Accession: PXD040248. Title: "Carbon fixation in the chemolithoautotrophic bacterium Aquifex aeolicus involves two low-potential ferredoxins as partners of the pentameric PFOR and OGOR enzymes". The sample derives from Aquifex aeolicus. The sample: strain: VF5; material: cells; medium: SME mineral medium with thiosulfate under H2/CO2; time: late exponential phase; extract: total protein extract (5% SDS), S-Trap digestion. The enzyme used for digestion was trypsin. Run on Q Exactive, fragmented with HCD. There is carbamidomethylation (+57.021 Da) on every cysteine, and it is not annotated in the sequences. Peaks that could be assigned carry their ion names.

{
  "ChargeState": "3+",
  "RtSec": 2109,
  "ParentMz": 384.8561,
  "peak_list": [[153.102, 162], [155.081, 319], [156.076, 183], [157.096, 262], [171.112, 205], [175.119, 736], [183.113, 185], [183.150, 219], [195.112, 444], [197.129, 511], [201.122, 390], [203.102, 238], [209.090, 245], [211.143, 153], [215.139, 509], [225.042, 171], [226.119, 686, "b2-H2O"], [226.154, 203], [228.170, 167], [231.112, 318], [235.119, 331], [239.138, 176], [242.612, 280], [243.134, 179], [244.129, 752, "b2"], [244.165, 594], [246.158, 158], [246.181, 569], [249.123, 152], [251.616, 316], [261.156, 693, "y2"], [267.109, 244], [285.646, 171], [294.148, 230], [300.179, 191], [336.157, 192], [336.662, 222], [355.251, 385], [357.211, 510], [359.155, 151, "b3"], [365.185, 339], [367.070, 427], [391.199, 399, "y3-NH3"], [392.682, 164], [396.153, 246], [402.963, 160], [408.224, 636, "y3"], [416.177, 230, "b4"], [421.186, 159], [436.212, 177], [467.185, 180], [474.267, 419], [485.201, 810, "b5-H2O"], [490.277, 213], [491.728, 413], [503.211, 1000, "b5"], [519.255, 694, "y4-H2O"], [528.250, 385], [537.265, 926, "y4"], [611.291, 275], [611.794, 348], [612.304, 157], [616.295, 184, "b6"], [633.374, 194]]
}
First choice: KDDGSIEFNK
Certainty: confident
Alternative assignments: n/a
Mods: none; Monoisotopic mass: 1151.5459 Da; Backbone bonds with an ion: 7 of 9; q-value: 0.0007; Source protein: Large ribosomal subunit protein bL21 (rplU, O67560); Residues: 42-51